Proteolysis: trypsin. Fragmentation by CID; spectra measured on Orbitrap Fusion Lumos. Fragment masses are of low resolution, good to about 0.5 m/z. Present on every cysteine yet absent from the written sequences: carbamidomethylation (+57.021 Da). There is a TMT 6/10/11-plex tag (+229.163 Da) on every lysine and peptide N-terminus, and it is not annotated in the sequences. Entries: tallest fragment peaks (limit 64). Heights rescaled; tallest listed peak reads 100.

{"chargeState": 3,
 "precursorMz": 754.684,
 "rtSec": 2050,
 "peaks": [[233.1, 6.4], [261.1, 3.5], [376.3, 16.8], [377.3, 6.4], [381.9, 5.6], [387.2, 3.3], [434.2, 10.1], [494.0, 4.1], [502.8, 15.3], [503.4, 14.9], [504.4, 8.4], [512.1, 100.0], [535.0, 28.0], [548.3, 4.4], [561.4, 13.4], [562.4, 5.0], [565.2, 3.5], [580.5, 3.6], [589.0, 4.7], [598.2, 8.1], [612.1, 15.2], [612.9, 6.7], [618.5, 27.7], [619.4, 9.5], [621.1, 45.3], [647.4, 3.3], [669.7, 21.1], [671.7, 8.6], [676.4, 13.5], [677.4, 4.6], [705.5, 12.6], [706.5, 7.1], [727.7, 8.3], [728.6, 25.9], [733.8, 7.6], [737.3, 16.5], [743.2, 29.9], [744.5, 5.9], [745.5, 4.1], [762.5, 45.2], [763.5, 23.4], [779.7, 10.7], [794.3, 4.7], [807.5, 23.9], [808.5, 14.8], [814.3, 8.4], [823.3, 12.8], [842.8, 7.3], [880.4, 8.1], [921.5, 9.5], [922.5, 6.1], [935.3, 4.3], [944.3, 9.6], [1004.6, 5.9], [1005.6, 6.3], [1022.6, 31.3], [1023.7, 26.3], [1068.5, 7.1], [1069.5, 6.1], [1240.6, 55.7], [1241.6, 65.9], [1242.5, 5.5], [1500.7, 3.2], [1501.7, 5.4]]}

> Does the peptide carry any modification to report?
Yes, the peptide bears oxidation on M1 and oxidation on M9.

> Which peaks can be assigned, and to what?
y1 = 376.3; y2 = 504.4; y3 = 561.4; y4 = 618.5; y5 = 705.5; y6 = 762.5; y6++ = 381.9; y8 = 1022.6; y8++ = 512.1; y10++ = 598.2; y11++ = 671.7; y12++ = 728.6; b1 = 377.3; b2 = 434.2; b4 = 548.3; b6 = 676.4; b7 = 807.5; b8 = 921.5; b9 = 1068.5; b9++ = 535.0; b11 = 1240.6; b11++ = 621.1; b12++ = 669.7; b13 = 1500.7; b14++ = 779.7; b15++ = 823.3; b18++ = 944.3; y6-H2O = 744.5; y8-H2O = 1004.6; y8-NH3 = 1005.6; y10-H2O++ = 589.0; y3 isotope = 562.4; y4 isotope = 619.4; b6 isotope = 677.4; y5 isotope = 706.5; y6 isotope = 763.5; b7 isotope = 808.5; b8 isotope = 922.5; b9 isotope = 1069.5

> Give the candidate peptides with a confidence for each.
M[+15.9949]GGGGAMNM[+15.9949]GDPYGSGGQK, probability 0.95